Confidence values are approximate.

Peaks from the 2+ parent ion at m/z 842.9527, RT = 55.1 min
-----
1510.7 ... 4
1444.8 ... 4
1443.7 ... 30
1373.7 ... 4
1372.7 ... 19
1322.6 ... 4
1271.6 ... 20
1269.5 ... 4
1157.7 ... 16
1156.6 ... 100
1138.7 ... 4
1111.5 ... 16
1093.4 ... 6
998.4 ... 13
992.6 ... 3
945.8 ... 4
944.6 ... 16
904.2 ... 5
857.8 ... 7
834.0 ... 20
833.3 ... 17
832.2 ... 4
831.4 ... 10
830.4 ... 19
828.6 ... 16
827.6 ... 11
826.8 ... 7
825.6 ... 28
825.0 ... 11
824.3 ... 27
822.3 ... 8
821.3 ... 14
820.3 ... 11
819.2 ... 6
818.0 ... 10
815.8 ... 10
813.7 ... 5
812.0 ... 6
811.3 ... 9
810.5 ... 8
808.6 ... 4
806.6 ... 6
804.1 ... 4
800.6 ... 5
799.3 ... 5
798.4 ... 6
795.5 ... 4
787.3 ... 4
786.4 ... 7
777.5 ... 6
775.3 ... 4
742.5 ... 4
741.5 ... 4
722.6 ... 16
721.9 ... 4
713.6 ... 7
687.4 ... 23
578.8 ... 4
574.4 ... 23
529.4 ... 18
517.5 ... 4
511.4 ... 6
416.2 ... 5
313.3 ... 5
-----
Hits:
  IQATDPDSGILGTAGIR	99%
Molecular formula: C71H121N21O26 | Precursor error: +6.9 ppm | Explained intensity: 55% | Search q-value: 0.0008 | Residues whose order the peaks leave open: P6-D7, S8-I10, G12-T13, A14-I16
Identified fragments: 1156.6 -> y12, 1443.7 -> y15, 687.4 -> y7, 574.4 -> y6, 834.0 -> precursor-H2O++, 1271.6 -> y13, 1372.7 -> y14, 529.4 -> b5, 944.6 -> y10, 1157.7 -> y12 M+1, 1111.5 -> b11, 722.6 -> y15++, 998.4 -> b10, 811.3 -> b8-NH3, 810.5 -> b8-H2O, 786.4 -> y16++, 416.2 -> y4, 313.3 -> b3, 1444.8 -> y15 M+1, 1322.6 -> b14-H2O, 1138.7 -> y12-H2O, 578.8 -> y12++, 1269.5 -> b13, 1510.7 -> b16, 1373.7 -> y14 M+1

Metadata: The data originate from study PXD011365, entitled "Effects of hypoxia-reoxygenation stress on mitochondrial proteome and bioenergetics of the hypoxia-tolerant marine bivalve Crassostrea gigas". This one is from Magallana gigas. Conditions of this sample: material: gill mitochondria. enzyme=trypsin. The fragmentation method was CID. Fragment m/z values are accurate only to about 0.5.